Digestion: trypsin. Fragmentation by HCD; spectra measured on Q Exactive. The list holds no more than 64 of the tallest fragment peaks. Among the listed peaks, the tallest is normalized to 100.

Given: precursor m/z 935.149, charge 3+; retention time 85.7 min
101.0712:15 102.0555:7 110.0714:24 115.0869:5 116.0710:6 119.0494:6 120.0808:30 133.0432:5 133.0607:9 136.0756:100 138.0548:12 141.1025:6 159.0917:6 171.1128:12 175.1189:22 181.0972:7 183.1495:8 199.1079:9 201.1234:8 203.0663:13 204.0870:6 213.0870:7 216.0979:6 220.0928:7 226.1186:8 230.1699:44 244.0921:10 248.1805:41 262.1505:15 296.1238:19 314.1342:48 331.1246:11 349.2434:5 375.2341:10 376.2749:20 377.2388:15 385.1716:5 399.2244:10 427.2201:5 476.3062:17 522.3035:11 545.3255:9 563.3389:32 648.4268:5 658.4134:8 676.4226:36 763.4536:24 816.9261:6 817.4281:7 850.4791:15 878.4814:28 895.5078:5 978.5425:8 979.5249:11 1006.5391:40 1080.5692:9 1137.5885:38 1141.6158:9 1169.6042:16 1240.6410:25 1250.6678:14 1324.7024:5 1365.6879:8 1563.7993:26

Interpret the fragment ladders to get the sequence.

Converting the precursor at m/z 935.149 (3+) to neutral mass gives 2802.425 Da.

y series, C-terminal residue first, counted from water plus a proton (19.018):
y1 175.1189: +156.1011 = R
y2 262.1505: +87.0316 = S
y3 375.2341: +113.0836 = L/I
y4 522.3035: +147.0694 = F
y? 850.4791: +328.1756 = residues left unassigned
y? 979.5249: +129.0458 = E
y? 1080.5692: +101.0443 = T
y? 1137.5885: +57.0193 = G
y? 1250.6678: +113.0793 = L/I
y? 1365.6879: +115.0201 = D
y? 1563.7993: +198.1114 = a gap, perhaps P + T
Gap from the last y ion to MH+: 1239.63 = residues left unassigned

For the b series, read from the N-terminus and start from a proton (1.007):
b1 377.2388: +376.2315 = F with the terminal +229.16
b2 476.3062: +99.0674 = V
b3 563.3389: +87.0327 = S
b4 676.4226: +113.0837 = L/I
b5 763.4536: +87.0310 = S
b6 878.4814: +115.0278 = D
b7 1006.5391: +128.0577 = Q
b8 1169.6042: +163.0651 = Y
b9 1240.6410: +71.0368 = A

Sequence with mass gaps: (+229.16)-FVSLSDQYA[gap 198.1114]DLGTE[gap 328.1756]FLSR. L is written for L/I.

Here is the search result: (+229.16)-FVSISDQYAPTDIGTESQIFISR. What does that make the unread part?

PT weighs 198.100, for the gap of 198.1114.
SQI weighs 328.175, for the gap of 328.1756.
Peptide mass: 2802.428 Da (calculated).

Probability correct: 99%
Matched peaks: {"101.0712": "Q immonium", "102.0555": "E immonium", "120.0808": "F immonium", "136.0756": "Y immonium", "171.1128": "int. IG", "175.1189": "y1", "181.0972": "int. PT-H2O", "199.1079": "int. PT", "201.1234": "int. SI", "203.0663": "int. SD", "216.0979": "int. SQ", "230.1699": "intact tag", "244.0921": "int. DQ", "262.1505": "y2", "296.1238": "int. PTD-H2O", "314.1342": "int. PTD", "331.1246": "int. SDQ", "349.2434": "a1", "375.2341": "y3", "377.2388": "b1", "385.1716": "int. APTD", "427.2201": "int. PTDI", "476.3062": "b2", "522.3035": "y4", "545.3255": "b3-H2O", "563.3389": "b3", "648.4268": "a4", "658.4134": "b4-H2O", "676.4226": "b4", "763.4536": "b5", "850.4791": "y7", "878.4814": "b6", "978.5425": "a7", "979.5249": "y8", "1006.5391": "b7", "1080.5692": "y9", "1137.5885": "y10", "1141.6158": "a8", "1169.6042": "b8", "1240.6410": "b9", "1250.6678": "y11", "1365.6879": "y12", "1563.7993": "y14"}